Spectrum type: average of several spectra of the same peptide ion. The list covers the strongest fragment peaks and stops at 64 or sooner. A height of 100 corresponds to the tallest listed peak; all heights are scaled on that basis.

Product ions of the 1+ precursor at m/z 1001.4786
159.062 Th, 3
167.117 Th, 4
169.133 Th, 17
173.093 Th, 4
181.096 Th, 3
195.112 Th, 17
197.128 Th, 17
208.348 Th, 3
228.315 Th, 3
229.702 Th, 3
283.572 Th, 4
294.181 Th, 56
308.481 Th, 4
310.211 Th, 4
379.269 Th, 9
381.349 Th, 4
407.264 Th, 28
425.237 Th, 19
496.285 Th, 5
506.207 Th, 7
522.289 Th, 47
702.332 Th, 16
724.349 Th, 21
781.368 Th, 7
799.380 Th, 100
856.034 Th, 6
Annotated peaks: 506.207 y5; 702.332 y7; 799.380 y8; 496.285 b5; 781.368 y8-H2O; 294.181 int(PPV); 310.211 int(PVL); 407.264 int(PPVL); 425.237 int(PVLD); 522.289 int(PPVLD)
Interpretation: TTPPVLDSDG
Estimated probability: 0.90
Mods: none; Bonds covered: 3 of 9

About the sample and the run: Dissociation method: HCD.